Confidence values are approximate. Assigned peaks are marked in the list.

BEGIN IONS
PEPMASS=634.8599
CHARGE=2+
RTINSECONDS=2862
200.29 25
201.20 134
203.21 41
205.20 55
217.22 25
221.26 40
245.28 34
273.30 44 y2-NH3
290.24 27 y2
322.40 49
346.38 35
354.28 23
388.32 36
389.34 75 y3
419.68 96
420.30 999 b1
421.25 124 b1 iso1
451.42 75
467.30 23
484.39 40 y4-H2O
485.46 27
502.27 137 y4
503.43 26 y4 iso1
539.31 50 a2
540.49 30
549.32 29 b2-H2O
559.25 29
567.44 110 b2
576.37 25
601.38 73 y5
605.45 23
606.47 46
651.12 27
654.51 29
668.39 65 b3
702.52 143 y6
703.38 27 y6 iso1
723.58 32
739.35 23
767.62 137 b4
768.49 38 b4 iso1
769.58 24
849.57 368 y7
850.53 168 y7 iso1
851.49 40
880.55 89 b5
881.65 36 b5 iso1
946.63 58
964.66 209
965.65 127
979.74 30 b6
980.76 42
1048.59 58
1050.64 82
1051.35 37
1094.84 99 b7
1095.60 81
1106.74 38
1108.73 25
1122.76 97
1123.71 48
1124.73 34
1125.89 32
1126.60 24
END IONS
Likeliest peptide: [iTRAQ8plex]-DFTVLVDR (prob. 0.99)
Modifications: an iTRAQ 8-plex tag on the N-terminus; Theoretical neutral mass: 1267.7079 Da; Backbone bonds with an ion: 7 of 7; Protein: Peroxisomal ATPase PEX1 (Pex1, D3ZZB2); Measured neutral mass: 1267.705 Da

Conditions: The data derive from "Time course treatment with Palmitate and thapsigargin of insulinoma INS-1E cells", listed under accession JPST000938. The sample was sourced from Rattus rattus. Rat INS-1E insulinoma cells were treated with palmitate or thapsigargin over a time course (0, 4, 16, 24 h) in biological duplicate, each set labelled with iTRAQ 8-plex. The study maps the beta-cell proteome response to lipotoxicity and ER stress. Sample conditions: material: INS-1E insulinoma cells; strain: INS-1E. Digest: trypsin. Note that the data were acquired on LTQ Orbitrap Velos with CID fragmentation. Low-resolution MS/MS; allow 0.5 m/z on fragment masses.